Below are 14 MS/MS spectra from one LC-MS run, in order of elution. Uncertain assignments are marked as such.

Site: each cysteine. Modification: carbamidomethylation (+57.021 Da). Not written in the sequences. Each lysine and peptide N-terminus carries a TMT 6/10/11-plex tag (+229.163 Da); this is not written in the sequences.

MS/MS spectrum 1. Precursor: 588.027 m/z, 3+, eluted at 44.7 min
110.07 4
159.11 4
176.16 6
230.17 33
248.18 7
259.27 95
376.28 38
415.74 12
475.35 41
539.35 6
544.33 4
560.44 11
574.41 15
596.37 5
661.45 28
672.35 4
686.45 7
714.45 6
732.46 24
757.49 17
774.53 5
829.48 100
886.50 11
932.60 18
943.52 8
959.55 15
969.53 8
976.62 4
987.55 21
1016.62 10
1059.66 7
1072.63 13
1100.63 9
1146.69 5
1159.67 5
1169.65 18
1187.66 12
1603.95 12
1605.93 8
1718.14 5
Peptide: RAVGTN(deam)GTLSVVK selected as M+1, 90%
Identified fragments:
376.28  y1+
475.35  y2+
574.41  y3+
661.45  y4+
774.53  y5+
932.60  y7+
714.45  b5+
829.48  b6+
886.50  b7+
987.55  b8+
1100.63  b9+
1187.66  b10+
539.35  b3-NH3+
596.37  b4-NH3+
969.53  b8-H2O+
1169.65  b10-H2O+
686.45  a5+
959.55  a8+
1072.63  a9+
1159.67  a10+
230.17  intact tag

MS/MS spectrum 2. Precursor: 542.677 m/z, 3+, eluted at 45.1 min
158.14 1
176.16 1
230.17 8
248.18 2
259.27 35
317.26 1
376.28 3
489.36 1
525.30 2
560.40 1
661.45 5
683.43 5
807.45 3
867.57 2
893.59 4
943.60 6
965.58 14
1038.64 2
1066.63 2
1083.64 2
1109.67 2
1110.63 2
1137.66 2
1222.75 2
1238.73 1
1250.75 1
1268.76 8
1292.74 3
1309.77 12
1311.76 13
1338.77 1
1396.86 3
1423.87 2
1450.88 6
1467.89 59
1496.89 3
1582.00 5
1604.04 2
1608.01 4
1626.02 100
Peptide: KGLADTALK with a sodium ion in place of a proton (+21.982 Da) (unlocalised), 40%
Identified fragments:
376.28  y1+
489.36  y2+
560.40  y3+
661.45  y4+
965.58  b5+
1066.63  b6+
1137.66  b7+
1250.75  b8+
1038.64  a6+
1109.67  a7+
1222.75  a8+
1626.02  precursor+
230.17  intact tag

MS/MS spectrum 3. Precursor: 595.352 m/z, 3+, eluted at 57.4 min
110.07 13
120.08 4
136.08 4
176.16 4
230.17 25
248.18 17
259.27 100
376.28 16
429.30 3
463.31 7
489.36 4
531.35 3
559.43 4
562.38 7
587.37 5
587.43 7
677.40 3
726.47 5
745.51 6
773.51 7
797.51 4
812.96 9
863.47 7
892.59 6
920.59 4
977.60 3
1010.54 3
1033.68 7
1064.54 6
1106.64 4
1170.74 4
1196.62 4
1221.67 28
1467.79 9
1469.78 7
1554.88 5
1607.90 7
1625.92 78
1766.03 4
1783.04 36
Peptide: KWFGEDVSK selected as M+1, 99%
Identified fragments:
376.28  y1+
463.31  y2+
562.38  y3+
677.40  y4+
863.47  y6+
1010.54  y7+
1196.62  y8+
587.43  b1+
773.51  b2+
977.60  b4+
1106.64  b5+
1221.67  b6+
559.43  a1+
745.51  a2+
892.59  a3+
1783.04  precursor+
120.08  Imm-F
230.17  intact tag

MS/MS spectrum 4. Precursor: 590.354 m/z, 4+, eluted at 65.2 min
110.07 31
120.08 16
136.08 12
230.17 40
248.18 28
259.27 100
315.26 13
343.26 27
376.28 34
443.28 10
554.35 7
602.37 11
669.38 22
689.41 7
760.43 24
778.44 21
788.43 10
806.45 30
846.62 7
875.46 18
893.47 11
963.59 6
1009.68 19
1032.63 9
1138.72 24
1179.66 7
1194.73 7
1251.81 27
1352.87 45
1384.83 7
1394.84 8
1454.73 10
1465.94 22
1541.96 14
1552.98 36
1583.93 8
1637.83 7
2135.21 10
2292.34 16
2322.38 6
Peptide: IPNN(deam)HSLTLEYIKK, 95%
Identified fragments:
376.28  y1+
846.62  y3+
1009.68  y4+
1138.72  y5+
1251.81  y6+
1352.87  y7+
1465.94  y8+
1552.98  y9+
343.26  b1+
554.35  b3+
669.38  b4+
893.47  b6+
788.43  b5-H2O+
875.46  b6-H2O+
315.26  a1+
110.07  Imm-H
136.08  Imm-Y
230.17  intact tag

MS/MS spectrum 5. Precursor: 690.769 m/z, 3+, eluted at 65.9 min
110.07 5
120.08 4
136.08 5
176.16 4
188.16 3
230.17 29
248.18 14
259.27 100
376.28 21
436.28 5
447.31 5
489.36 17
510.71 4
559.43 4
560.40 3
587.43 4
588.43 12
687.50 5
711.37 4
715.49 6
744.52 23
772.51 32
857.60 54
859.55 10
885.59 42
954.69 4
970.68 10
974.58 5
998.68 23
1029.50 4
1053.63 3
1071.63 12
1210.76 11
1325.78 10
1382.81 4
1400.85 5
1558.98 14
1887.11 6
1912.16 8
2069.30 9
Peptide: KQGILPDN(deam)GVVLK selected as M+1, 90%
Identified fragments:
376.28  y1+
489.36  y2+
588.43  y3+
687.50  y4+
744.52  y5+
859.55  y6+
974.58  y7+
1071.63  y8+
587.43  b1+
715.49  b2+
772.51  b3+
885.59  b4+
998.68  b5+
1210.76  b7+
1325.78  b8+
1382.81  b9+
559.43  a1+
857.60  a4+
970.68  a5+
2069.30  precursor+
230.17  intact tag

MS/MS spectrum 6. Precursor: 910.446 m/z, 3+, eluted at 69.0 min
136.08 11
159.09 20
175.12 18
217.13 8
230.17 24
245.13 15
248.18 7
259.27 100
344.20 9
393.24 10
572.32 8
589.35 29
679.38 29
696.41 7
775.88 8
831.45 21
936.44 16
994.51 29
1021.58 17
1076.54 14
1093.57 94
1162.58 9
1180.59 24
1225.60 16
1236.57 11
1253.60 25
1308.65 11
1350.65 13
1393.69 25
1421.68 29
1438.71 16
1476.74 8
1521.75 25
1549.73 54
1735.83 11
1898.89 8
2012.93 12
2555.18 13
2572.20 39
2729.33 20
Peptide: YFRPQGDCPAQWYNQPFVAR, 99%
Identified fragments:
175.12  y1+
589.35  y5+
831.45  y7+
994.51  y8+
1180.59  y9+
1308.65  y10+
1476.74  y12+
393.24  b1+
696.41  b3+
1093.57  b7+
1253.60  b8+
1350.65  b9+
1421.68  b10+
1735.83  b12+
1898.89  b13+
2012.93  b14+
572.32  y5-NH3+
679.38  b3-NH3+
1076.54  b7-NH3+
1236.57  b8-NH3+
1225.60  a8+
1393.69  a10+
2729.33  precursor+
217.13  int. PF-CO
245.13  int. PF
344.20  int. PFV
136.08  Imm-Y
159.09  Imm-W
230.17  intact tag

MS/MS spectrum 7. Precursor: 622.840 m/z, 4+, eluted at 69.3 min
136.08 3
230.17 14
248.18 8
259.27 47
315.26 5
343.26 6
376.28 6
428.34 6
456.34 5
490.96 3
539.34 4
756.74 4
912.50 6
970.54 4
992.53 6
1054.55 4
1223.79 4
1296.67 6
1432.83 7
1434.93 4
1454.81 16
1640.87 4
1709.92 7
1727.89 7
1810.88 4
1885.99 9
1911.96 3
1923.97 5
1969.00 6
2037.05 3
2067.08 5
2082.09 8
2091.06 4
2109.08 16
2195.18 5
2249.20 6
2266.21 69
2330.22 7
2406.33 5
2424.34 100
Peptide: LIM(ox)GTSADYKPFEYK plus a sodium ion in place of a proton (+21.982 Da), site not determined, 75%
Identified fragments:
376.28  y1+
539.34  y2+
912.50  y5+
1432.83  y7+
1640.87  y9+
343.26  b1+
456.34  b2+
1969.00  y13-CH4SO+
2082.09  y14-CH4SO+
992.53  b8-CH4SO+
315.26  a1+
428.34  a2+
136.08  Imm-Y
230.17  intact tag

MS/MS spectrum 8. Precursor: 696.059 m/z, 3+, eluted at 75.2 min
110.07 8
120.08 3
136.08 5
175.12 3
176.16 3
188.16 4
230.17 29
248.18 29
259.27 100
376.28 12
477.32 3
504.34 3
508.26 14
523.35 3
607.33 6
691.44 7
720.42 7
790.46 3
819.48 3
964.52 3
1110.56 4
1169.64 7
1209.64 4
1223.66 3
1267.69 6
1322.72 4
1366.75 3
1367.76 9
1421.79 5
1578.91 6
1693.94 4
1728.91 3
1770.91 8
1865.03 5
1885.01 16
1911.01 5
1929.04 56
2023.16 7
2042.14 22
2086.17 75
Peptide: no peptide assigned

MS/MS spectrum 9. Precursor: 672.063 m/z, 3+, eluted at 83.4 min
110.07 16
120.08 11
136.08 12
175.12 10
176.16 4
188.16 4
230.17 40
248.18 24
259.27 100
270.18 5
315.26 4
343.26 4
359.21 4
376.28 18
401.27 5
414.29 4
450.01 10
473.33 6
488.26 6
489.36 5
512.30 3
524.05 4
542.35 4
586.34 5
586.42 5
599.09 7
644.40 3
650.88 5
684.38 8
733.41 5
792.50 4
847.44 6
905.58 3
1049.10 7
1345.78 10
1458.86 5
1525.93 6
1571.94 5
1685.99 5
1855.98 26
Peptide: EEPVYFLLYKPR selected as M+2, 95%
Identified fragments:
175.12  y1+
792.50  y4+
905.58  y5+
359.21  b1+
488.26  b2+
684.38  b4+
847.44  b5+
120.08  Imm-F
136.08  Imm-Y
230.17  intact tag

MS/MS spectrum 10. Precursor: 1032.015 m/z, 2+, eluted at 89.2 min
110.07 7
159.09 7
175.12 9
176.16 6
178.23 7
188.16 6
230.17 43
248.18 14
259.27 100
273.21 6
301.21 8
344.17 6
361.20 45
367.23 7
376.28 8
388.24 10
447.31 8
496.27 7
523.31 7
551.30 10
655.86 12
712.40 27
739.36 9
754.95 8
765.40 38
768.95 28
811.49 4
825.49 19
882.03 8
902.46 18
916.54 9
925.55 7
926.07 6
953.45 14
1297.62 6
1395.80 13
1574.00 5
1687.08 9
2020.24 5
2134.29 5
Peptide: ASYVDHWWNVVDWR selected as M+1, 99%
Identified fragments:
175.12  y1+
361.20  y2+
1297.62  y9+
301.21  b1+
388.24  b2+
551.30  b3+
765.40  b5+
902.46  b6+
344.17  y2-NH3+
273.21  a1+
523.31  a3+
110.07  Imm-H
159.09  Imm-W
230.17  intact tag

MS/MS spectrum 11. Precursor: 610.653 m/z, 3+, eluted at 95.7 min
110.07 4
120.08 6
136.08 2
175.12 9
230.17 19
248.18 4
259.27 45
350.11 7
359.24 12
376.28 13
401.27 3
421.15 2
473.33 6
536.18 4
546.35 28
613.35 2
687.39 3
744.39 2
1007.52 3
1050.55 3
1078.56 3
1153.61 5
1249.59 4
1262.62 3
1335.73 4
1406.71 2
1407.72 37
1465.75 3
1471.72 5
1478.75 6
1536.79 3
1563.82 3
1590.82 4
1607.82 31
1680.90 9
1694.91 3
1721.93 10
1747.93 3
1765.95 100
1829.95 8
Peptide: unidentified

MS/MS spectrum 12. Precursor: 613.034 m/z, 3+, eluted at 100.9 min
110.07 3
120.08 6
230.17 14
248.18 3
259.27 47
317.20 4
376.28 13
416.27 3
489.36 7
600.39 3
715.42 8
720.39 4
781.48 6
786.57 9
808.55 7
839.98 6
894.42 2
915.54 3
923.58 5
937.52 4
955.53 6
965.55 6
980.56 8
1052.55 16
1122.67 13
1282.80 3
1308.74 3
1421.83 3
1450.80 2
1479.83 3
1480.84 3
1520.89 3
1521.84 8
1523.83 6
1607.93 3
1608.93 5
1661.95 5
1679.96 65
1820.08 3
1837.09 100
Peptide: SVIADVLEGVNLK plus a sodium ion in place of a proton (+21.982 Da), site not determined, 40%
Identified fragments:
376.28  y1+
489.36  y2+
1122.67  y8+
1308.74  y10+
1421.83  y11+
1520.89  y12+
317.20  b1+
416.27  b2+
600.39  b4+
715.42  b5+
1837.09  precursor+
230.17  intact tag

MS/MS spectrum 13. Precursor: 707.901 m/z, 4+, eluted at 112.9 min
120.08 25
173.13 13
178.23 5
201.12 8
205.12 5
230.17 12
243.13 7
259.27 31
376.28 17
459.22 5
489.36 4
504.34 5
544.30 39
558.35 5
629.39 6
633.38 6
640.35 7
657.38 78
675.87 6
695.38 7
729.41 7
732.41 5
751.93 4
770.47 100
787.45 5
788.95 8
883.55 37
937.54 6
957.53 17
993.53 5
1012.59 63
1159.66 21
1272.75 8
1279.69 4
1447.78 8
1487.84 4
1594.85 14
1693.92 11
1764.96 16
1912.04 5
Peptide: NYAASLVRDEVFVAFLAENLK selected as M+1, 75%
Identified fragments:
376.28  y1+
489.36  y2+
1447.78  b11+
1594.85  b12+
1693.92  b13+
1764.96  b14+
1912.04  b15+
120.08  Imm-F
230.17  intact tag

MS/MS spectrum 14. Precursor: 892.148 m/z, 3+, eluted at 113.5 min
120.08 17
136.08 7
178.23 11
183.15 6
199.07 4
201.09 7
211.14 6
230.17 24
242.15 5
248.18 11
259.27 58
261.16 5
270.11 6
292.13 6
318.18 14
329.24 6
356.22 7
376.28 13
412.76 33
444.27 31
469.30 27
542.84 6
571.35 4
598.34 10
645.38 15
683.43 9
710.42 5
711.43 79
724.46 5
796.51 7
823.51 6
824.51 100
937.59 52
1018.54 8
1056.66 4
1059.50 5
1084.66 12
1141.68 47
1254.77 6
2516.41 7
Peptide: TSLNPFELLELTQQIENELGR selected as M+1, 55%; alternatively VDNIGFRENRTAAIMVCPIIR, 5%
Identified fragments (first sequence):
645.38  b4+
1018.54  b7+
120.08  Imm-F
230.17  intact tag

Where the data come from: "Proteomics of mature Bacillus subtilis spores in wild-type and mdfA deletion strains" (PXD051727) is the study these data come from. Sample origin: Bacillus subtilis PY79. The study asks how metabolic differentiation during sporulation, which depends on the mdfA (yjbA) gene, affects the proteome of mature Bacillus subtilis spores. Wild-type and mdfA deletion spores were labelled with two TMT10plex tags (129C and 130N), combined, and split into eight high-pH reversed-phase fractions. Recorded for this sample: strain: PY79; material: mature spores; extract: high pH reversed-phase peptide fraction; fraction: 6. The protein sample was treated with trypsin for digestion. Mass spectrometer used: Orbitrap Fusion.